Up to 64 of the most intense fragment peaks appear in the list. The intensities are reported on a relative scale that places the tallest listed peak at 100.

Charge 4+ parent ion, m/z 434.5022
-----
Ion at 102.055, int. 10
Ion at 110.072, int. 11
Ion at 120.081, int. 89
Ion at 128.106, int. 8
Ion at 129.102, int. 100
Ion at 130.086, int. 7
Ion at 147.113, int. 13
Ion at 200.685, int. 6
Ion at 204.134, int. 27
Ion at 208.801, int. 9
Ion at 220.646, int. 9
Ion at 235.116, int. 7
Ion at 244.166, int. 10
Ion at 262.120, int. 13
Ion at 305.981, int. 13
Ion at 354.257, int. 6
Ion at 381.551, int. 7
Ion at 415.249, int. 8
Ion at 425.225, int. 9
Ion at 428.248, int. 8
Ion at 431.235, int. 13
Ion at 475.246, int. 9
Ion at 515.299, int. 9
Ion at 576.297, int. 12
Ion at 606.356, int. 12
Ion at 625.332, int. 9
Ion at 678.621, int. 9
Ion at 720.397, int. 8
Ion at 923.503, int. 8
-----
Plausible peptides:
- KKEVAGAKPHITAAEGK (probable)
Molecular formula: C76H131N23O23
Monoisotopic mass: 1733.9788 Da
Backbone bonds with an ion: 6 of 16
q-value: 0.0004
Protein: MICOS complex subunit MIC60 (IMMT, Q16891)
Protein positions: 314-330
Organism: Homo sapiens
Measured neutral mass: 1733.980 Da
Fragment matches:
102.055,imm E
110.072,imm H
129.102,b2++
130.086,y1-NH3
147.113,y1
204.134,y2
428.248,int(KEVA)
475.246,y5
515.299,b10-NH3++
576.297,y6
923.503,y9

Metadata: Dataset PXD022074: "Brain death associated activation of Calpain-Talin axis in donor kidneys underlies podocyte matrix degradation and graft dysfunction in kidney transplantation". Species of origin: Homo sapiens. Experimental condition: run type: fraction series; material: kidney cortex biopsy, pooled; fraction: gel slice 09. The proteins underwent trypsin digestion. Mass spectrometer used: Q Exactive HF.